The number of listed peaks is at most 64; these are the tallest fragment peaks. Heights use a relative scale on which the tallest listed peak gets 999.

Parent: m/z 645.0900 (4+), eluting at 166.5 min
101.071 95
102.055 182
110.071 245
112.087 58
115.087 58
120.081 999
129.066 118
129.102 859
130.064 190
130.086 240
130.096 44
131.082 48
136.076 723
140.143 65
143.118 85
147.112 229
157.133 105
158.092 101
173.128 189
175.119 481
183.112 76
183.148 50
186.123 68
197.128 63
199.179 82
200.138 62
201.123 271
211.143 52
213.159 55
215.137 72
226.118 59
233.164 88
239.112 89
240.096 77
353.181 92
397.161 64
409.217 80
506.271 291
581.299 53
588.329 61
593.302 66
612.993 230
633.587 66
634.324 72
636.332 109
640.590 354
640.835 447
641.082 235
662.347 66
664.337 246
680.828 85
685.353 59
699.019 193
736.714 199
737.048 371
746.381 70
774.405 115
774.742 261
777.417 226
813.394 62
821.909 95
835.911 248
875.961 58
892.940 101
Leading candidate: QQLLEEERTRFQELLASPAYR
Confidence in the match: confident
Modifications: none
Elemental formula: C113H181N33O36
Precursor error: -1.5 ppm
Cleavages seen: 10 of 20
Species: Homo sapiens
Observed mass: 2576.331 Da
Ion assignments:
| m/z | ion |
|---|---|
| 175.119 | y1 |
| 409.217 | y3 |
| 506.271 | y4 |
| 593.302 | y5 |
| 664.337 | y6 |
| 777.417 | y7 |
| 612.993 | y15 3+ |
| 699.019 | y17 3+ |
| 736.714 | y18 3+ |
| 774.405 | y19 3+ |
| 662.347 | b16 3+ |
| 158.092 | y1-NH3 |
| 239.112 | b2-H2O |
| 240.096 | b2-NH3 |
| 353.181 | b3-NH3 |
| 835.911 | b13-NH3 2+ |
| 101.071 | a1 |
| 640.590 | p-H2O 4+ |
| 640.835 | p-NH3 4+ |
| 102.055 | immonium E |
| 112.087 | immonium R-NH3 |
| 120.081 | immonium F |
| 136.076 | immonium Y |
| 641.082 | p-NH3 4+ isotope |
| 737.048 | y18 3+ isotope |
| 774.742 | y19 3+ isotope |

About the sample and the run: The sample analysed here came from Homo sapiens. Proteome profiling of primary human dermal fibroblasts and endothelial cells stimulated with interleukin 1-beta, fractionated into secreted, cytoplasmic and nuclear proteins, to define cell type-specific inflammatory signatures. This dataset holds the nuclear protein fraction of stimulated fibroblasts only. The sample: material: fibroblast cells; treatment: interleukin 1-beta; extract: nuclear protein fraction; method: data-dependent LC-MS/MS, Q Exactive, label-free. enzyme=trypsin. Which fragmentation method? HCD.